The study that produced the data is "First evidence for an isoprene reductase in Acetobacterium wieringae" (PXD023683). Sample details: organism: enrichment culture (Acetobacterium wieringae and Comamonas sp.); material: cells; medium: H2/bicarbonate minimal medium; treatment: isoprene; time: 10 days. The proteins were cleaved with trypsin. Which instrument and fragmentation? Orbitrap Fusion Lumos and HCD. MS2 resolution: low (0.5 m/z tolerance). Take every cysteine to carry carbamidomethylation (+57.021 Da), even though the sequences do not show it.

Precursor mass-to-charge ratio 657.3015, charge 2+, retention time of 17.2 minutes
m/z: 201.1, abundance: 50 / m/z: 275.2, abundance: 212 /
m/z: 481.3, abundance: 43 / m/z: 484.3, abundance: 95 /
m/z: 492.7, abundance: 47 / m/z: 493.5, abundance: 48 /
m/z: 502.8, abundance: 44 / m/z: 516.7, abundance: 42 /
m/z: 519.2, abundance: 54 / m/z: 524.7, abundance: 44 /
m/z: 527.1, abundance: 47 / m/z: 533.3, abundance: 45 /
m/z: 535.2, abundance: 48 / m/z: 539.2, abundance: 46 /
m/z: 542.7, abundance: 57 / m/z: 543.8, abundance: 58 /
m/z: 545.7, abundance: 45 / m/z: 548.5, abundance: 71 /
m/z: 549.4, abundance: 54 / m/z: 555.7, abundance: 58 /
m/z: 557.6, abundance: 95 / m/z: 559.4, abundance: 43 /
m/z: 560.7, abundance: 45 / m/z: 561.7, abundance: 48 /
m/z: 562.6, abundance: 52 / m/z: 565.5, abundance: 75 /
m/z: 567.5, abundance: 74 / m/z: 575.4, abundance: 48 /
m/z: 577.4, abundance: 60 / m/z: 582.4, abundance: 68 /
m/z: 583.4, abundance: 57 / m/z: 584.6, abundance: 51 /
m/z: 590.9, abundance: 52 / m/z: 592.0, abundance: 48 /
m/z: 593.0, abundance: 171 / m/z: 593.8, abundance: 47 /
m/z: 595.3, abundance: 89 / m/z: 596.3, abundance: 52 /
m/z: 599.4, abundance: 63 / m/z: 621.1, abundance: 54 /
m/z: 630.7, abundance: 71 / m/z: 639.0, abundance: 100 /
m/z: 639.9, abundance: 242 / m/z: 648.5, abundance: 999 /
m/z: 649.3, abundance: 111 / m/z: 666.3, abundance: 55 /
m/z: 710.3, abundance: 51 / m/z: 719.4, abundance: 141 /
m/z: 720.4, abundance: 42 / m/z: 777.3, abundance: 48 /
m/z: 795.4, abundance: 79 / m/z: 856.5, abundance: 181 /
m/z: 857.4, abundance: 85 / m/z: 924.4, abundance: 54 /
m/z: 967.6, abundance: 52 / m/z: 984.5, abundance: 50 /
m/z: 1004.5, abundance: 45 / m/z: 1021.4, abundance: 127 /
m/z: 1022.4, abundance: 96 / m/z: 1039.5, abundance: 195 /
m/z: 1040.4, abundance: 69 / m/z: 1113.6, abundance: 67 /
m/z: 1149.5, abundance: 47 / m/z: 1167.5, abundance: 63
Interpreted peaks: y2 +KK 275.2, y4 +ED 519.2, y6 +AE 719.4, y7 +H 856.5, y8 +Q 984.5, y9 +E 1113.6, y9^2 557.6, y10^2 +A 593.0, b2 +EA 201.1, b5 +EQH 595.3, b6 +A 666.3, b7 +E 795.4, b8 +E 924.4, b9 +D 1039.5, y8-NH3 967.6, b5-H2O 577.4, b9-H2O 1021.4, b10-H2O 1149.5, precursor-H2O^2 648.5, y6+i 720.4, y7+i 857.4, b9+i 1040.4
Possible peptides:
#1 EAEQHAEEDKK [almost certain]
Modified residues: none
Calculated mass: 1312.5895 Da
Precursor mass error: -0.8 ppm
Intensity explained: 53%
Bond coverage: 9 of 10
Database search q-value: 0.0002
Measured neutral mass: 1312.588 Da